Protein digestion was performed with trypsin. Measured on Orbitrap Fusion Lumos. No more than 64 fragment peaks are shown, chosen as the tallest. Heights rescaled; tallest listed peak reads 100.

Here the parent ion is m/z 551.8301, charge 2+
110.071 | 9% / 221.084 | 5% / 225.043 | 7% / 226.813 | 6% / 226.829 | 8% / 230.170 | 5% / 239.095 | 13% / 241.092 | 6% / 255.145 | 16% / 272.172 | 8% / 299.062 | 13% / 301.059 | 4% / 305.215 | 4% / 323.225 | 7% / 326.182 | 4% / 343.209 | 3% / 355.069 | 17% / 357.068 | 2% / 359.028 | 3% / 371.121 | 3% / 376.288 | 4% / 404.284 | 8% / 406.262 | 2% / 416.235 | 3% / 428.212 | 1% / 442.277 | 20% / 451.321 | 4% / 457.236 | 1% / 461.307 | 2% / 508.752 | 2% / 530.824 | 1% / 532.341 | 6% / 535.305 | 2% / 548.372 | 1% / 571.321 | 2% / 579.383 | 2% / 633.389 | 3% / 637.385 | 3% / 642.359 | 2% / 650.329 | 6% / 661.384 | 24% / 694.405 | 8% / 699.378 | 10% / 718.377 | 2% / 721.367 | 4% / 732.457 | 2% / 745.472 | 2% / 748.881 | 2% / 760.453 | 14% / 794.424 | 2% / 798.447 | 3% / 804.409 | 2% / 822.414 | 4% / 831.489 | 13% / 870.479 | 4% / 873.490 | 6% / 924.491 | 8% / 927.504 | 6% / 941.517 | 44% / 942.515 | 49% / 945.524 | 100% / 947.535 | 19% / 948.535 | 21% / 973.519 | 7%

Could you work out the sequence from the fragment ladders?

Given a precursor m/z of 551.8301 and a charge of 2+, the neutral mass equals 1101.646 Da.

Here is the y series, read from the C-terminus and starting from water plus a proton (19.018):
y2 272.172: +253.154 = possibly P + R (order not shown)
y3 343.209: +71.037 = A
y4 442.277: +99.068 = V
y5 571.321: +129.044 = E
y6 642.359: +71.038 = A
y7 699.378: +57.019 = G
Difference between MH+ and the last y ion: 403.27 = V with the terminal +304.21

b series, reading in from the N-terminus, initial value a proton (1.007):
b1 404.284: +403.277 = V with the terminal +304.21
b2 461.307: +57.023 = G
b3 532.341: +71.034 = A
b4 661.384: +129.043 = E
b5 760.453: +99.069 = V
b6 831.489: +71.036 = A
Gap from the last b ion to MH+ - H2O: 253.15 = possibly P + R (order not shown)

So far the sequence reads [+304.2071]-VGAEVA<253.154>, with masses in place of the unread parts.

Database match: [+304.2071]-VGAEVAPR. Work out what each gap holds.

253.154 Da is PR, whose residues add up to 253.154.
The whole peptide comes to 1101.647 Da, against 1101.646 measured.

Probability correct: 0.99
Fragment assignments: y2 272.172, y3 343.209, y4 442.277, y5 571.321, y6 642.359, y7 699.378, b1 404.284, b2 461.307, b3 532.341, b4 661.384, b5 760.453, b6 831.489, y2-NH3 255.145, y3-NH3 326.182, a1 376.288, a4 633.389, a5 732.457, tag ion 305.215